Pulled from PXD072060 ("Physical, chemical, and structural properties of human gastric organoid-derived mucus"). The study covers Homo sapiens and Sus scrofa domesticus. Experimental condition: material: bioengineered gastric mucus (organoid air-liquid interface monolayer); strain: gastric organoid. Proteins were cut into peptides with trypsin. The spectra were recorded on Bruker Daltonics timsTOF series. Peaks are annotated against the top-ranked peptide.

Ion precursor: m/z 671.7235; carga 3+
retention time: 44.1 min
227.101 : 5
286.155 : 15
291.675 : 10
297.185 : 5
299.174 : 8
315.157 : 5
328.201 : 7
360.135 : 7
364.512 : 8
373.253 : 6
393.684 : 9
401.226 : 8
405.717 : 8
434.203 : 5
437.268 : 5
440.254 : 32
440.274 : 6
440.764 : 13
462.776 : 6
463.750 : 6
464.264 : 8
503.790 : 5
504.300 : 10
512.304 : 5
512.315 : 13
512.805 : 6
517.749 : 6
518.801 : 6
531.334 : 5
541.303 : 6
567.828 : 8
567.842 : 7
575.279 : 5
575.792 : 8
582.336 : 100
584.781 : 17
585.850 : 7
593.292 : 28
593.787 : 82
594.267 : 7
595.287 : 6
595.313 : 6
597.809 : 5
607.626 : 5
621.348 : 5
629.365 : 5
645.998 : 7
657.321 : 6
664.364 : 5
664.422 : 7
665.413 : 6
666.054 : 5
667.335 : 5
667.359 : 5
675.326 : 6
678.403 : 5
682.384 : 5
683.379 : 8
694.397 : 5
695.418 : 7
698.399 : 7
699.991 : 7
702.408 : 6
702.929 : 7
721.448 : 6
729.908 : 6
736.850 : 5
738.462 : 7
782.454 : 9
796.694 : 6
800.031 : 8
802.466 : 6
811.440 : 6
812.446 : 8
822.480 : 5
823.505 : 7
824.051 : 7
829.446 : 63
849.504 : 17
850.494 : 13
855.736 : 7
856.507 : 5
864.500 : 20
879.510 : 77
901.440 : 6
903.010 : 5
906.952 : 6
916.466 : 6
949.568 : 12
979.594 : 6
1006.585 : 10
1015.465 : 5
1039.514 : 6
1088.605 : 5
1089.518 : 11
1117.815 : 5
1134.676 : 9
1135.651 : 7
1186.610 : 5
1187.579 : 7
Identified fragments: b4-H2O 437.268, b8^2 440.254, y8^2 503.790, b9^2 504.300, y9^2 567.842, prec-NH3^3 666.054, b8 879.510, y16^2 949.568, y8 1006.585, y9 1134.676
Peptide: DILILSSHKKAYIEINR 60%
Neutral mass: 2012.149 Da